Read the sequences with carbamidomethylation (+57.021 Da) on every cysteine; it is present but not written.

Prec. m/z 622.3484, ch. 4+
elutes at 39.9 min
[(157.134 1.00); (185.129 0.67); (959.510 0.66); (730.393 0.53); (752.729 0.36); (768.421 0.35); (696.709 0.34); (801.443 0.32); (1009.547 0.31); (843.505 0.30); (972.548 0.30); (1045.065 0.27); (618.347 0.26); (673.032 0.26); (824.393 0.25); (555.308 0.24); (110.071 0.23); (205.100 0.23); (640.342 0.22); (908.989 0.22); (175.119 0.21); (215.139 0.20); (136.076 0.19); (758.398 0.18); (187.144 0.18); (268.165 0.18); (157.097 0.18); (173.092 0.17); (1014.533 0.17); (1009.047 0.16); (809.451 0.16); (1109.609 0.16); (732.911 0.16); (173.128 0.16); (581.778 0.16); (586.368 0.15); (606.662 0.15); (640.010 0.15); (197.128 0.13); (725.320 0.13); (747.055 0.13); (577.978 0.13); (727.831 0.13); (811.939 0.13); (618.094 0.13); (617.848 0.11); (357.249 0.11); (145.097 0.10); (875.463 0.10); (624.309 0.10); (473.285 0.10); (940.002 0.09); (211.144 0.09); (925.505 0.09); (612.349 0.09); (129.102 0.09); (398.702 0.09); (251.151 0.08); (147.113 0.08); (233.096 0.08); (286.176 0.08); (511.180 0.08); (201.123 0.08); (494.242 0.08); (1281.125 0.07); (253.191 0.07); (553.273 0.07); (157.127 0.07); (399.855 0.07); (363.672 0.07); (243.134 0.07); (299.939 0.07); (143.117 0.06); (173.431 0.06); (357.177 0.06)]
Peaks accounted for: 175.119 [y1], 473.285 [y4], 586.368 [y5], 843.505 [y8], 972.548 [y9], 1109.609 [y10], 555.308 [y10^2+], 732.911 [y13^2+], 801.443 [y14^2+], 908.989 [y16^2+], 959.510 [y17^2+], 640.010 [y17^3+], 1009.047 [y18^2+], 673.032 [y18^3+], 696.709 [y19^3+], 730.393 [y20^3+], 185.129 [b2], 157.134 [a2], 617.848 [precursor-18^4+], 618.094 [precursor-17^4+], 145.097 [int. TA-28], 173.092 [int. TA], 173.128 [int. VT-28], 187.144 [int. LT-28], 197.128 [int. LT-18], 201.123 [int. VT], 215.139 [int. LT], 243.134 [int. IE], 251.151 [int. HI], 268.165 [int. LTA-18], 286.176 [int. LTA], 110.071 [imm H], 618.347 [precursor-17^4+ iso1], 640.342 [y17^3+ iso1], 1009.547 [y18^2+ iso1]
Best candidate: ALLTAVTSQHIEIHEGTVLQAVR
Probability correct: 99%
Formula: C109H184N32O34
Monoisotopic mass: 2485.3653 Da
Share of listed intensity explained: 63%
Bond coverage: 14 of 22
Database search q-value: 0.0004
From protein: Brefeldin A-inhibited guanine nucleotide-exchange protein 1 (ARFGEF1, Q9Y6D6)
Position in protein: 154-176
Neutral mass: 2485.364 Da

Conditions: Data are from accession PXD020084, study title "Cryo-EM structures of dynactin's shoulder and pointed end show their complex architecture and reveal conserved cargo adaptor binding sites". Sampled organism(s): Homo sapiens. Sample details: run type: fraction series; material: purified dynactin complex from brain; treatment: BS3 crosslinking; dose: 1.5 mM BS3; time: 2 hours crosslinking at 4 °C; extract: peptide size exclusion crosslink enrichment; fraction: SEC fraction 10. The enzyme used for digestion was trypsin. Which instrument? Orbitrap Fusion Lumos.